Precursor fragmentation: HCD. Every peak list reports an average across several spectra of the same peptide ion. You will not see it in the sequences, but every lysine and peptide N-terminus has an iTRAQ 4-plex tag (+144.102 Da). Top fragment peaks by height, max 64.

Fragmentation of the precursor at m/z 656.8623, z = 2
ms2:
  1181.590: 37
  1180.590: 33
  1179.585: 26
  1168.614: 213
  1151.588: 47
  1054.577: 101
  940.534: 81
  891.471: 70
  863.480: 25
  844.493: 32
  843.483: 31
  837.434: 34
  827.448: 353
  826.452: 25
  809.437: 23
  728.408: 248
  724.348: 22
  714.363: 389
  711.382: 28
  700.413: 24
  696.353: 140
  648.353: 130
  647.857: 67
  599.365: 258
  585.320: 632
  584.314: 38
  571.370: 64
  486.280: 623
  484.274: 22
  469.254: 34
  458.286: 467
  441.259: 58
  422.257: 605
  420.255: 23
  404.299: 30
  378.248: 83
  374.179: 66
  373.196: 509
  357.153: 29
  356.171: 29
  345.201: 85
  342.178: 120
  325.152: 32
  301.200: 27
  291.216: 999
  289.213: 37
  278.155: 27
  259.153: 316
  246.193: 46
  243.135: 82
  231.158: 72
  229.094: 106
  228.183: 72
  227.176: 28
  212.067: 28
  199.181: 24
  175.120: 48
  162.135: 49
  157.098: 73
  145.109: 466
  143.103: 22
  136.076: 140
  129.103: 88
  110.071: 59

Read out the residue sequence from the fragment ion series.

The precursor at m/z 656.8623 with charge 2+ has a neutral mass of 1311.710 Da.

Reading the y ions from the C-terminus, with water plus a proton (19.018) as the start:
y1 291.216: +272.198 = K(+144.10)
y2 422.257: +131.041 = M
y3 585.320: +163.063 = Y
y4 714.363: +129.043 = E
y5 827.448: +113.085 = L/I
y6 940.534: +113.086 = L/I
y7 1054.577: +114.043 = N
Delta (MH+ - last y): 258.14 = N with the terminal +144.10

b series, read from the N-terminus, starting from a proton (1.007):
b1 259.153: +258.146 = N with the terminal +144.10
b2 373.196: +114.043 = N
b3 486.280: +113.084 = L/I
b4 599.365: +113.085 = L/I
b5 728.408: +129.043 = E
b6 891.471: +163.063 = Y
What is left from the last b ion to MH+ less water: 403.24 = a mass that would fit K(+144.10) + M

The peptide comes out as NNIIEYMK, calculated mass 1311.710 Da. Telling L from I takes more than these masses.

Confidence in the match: high, 99%
Annotation:
| m/z | ion |
|---|---|
| 291.216 | y1 |
| 422.257 | y2 |
| 585.320 | y3 |
| 714.363 | y4 |
| 827.448 | y5 |
| 940.534 | y6 |
| 1054.577 | y7 |
| 259.153 | b1 |
| 373.196 | b2 |
| 486.280 | b3 |
| 599.365 | b4 |
| 728.408 | b5 |
| 891.471 | b6 |
| 696.353 | y4-18 |
| 809.437 | y5-18 |
| 356.171 | b2-17 |
| 469.254 | b3-17 |
| 711.382 | b5-17 |
| 231.158 | a1 |
| 345.201 | a2 |
| 458.286 | a3 |
| 571.370 | a4 |
| 700.413 | a5 |
| 863.480 | a6 |
| 647.857 | precursor-18(2+) |
| 648.353 | precursor-17(2+) |
| 199.181 | int II-28 |
| 227.176 | int II |
| 243.135 | int IE |
| 136.076 | immonium Y |
| 145.109 | intact tag |